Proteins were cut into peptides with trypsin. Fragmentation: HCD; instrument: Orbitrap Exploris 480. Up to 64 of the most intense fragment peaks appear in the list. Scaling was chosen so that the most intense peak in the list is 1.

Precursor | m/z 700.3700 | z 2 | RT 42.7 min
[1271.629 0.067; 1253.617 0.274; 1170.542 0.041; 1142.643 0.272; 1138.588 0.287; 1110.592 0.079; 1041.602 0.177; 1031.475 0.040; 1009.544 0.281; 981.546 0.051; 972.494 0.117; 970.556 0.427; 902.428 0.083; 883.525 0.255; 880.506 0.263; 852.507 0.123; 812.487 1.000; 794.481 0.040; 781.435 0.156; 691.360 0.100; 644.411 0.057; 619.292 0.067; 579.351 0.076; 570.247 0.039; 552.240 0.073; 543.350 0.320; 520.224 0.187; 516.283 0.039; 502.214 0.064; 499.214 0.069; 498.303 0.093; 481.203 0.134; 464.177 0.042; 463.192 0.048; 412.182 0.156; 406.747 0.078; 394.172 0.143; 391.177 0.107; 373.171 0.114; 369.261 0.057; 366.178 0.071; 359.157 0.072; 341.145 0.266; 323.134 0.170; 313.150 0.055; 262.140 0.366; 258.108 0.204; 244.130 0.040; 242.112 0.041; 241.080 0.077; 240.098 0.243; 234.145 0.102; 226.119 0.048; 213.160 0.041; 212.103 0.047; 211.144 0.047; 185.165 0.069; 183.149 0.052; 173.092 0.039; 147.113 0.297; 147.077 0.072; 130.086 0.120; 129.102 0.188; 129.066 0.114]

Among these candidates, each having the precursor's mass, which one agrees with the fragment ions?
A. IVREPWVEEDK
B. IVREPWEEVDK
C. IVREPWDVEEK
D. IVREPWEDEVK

A
Series b and y, matched ions: 14 for A, 11 for B, 9 for C and 9 for D.

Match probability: 99%
Interpreted peaks:
y1-H2O	129.10
y1-NH3	130.09
y1	147.11
a2	185.17
b2	213.16
y2-H2O	244.13
y2	262.14
b3	369.26
y3-H2O	373.17
b4	498.30
y4-H2O	502.21
y4	520.22
y5	619.29
prec-H2O^2+	691.36
b6	781.44
a7	852.51
b7	880.51
y7	902.43
a8	981.55
b8	1009.54
y8	1031.48
a9	1110.59
b9	1138.59
y9-NH3	1170.54
b10	1253.62